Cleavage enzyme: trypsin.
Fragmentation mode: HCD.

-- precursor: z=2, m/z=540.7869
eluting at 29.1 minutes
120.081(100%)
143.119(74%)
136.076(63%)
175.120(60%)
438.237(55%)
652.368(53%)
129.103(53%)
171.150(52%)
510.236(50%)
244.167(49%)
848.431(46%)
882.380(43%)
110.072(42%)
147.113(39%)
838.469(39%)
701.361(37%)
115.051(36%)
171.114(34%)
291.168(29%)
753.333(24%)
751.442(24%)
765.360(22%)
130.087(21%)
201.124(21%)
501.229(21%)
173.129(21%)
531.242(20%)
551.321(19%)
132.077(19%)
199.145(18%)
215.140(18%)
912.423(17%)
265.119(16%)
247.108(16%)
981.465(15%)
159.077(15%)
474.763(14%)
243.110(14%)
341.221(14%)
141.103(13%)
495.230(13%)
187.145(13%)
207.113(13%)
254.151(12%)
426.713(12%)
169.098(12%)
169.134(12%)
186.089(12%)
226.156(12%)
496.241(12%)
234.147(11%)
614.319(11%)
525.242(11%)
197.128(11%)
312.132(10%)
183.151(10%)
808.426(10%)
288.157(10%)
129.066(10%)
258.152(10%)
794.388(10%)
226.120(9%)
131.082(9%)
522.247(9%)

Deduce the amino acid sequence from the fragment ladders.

Precursor (2+) at m/z 540.7869: neutral mass 1079.559 Da.

y series from the C-terminal end, starting value H2O + H+ (19.018):
y1 147.113: +128.095 = K
y2 234.147: +87.034 = S
y3 291.168: +57.021 = G
y4 438.237: +147.069 = F
y5 551.321: +113.084 = L/I
y6 652.368: +101.047 = T
y7 751.442: +99.074 = V
y8 838.469: +87.027 = S
Delta mass, final y ion to intact peptide (MH+): 242.10 = a gap that fits N + Q (order open)

b series, N-terminal end first, starting from the mass of a proton (1.007):
b 115.051: +114.044 = a mass that would fit N, or G + G
b 243.110: +128.059 = Q

Reading, N- to C-terminus: {114.044}QSVTLFGSK (unresolved stretches are given as masses). Mass does not tell L from I, so L stands for either.

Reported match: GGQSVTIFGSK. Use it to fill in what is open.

114.044 = GG (calculated 114.043)
Its calculated mass is 1079.561 Da, and the precursor gives 1079.559.

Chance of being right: 99%
Peak identities: 120.081 imm. F, 438.237 y4, 652.368 y6, 129.103 y1-H2O, 147.113 y1, 838.469 y8, 115.051 b2, 291.168 y3, 751.442 y7, 130.087 y1-NH3, 551.321 y5, 474.763 y9-H2O^2, 243.110 b3, 234.147 y2, 312.132 b4-H2O, 288.157 internal SVT